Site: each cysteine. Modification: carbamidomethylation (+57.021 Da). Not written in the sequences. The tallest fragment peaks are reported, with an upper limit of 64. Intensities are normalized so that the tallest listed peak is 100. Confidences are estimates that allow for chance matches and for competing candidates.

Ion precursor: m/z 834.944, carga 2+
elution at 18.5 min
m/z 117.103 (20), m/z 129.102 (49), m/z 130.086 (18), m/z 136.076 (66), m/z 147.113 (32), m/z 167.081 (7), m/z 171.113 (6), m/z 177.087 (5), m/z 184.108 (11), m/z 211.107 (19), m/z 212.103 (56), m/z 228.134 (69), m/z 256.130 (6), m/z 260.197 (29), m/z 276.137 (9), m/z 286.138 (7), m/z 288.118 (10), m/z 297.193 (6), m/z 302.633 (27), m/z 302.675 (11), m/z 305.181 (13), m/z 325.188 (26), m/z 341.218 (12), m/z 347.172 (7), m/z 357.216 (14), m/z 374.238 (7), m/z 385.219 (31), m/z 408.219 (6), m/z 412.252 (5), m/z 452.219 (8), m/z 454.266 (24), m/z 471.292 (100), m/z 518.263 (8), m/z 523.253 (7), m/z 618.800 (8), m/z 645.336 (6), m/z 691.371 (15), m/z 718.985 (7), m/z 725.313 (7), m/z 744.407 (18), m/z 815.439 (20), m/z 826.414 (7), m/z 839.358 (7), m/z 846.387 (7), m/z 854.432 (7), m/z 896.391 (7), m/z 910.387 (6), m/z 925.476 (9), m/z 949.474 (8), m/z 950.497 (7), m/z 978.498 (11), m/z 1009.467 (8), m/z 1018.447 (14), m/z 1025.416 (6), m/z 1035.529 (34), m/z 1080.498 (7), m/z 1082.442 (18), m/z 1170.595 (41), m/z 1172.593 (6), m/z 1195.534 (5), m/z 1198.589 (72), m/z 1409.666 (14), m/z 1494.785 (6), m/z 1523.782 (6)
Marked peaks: 471.292 y4, 1198.589 b10, 228.134 int. NL, 136.076 imm(Y), 212.103 int. PN, 129.102 y1-H2O, 1170.595 y10-NH3, 1035.529 b9, 147.113 y1, 385.219 b3, 260.197 y2, 325.188 int. PNL, 454.266 y4-NH3, 815.439 b7, 744.407 b6, 130.086 y1-NH3, 691.371 y6, 357.216 y3-NH3, 1409.666 b12, 978.498 b8, 184.108 int. PN-CO, 925.476 y8, 518.263 b9²⁺, 854.432 y7, 826.414 parent-NH3²⁺, 374.238 y3, 1494.785 y13-H2O, 645.336 b5, 171.113 int. VA, 408.219 b7²⁺
Ranked matches:
* RVEPYVAYGYPNLK (prob. 99%)
Elemental formula: C79H117N19O21; Monoisotopic mass: 1667.8671 Da; Cleavages seen: 10 of 13; Order not shown by the fragments: R1-E3, P4-Y5

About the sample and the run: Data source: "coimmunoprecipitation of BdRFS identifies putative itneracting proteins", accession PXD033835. Sample source (organism): Brachypodium distachyon. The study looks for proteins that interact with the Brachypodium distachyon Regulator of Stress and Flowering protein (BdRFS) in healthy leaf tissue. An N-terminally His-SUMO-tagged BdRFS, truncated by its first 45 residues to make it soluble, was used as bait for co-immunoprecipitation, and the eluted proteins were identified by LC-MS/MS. Co-IP eluates run briefly on 12.5% SDS-PAGE, excised as single band, reduced, alkylated, in-gel trypsin digested; nanoLC on C18 PepMap 25 cm, 30 min gradient; Q Exactive HF-X top-15 DDA with HCD. Conditions of this sample: material: leaf; health: healthy; extract: co-immunoprecipitation eluate, in-gel trypsin digest. The sample was digested using trypsin. Fragmentation = HCD.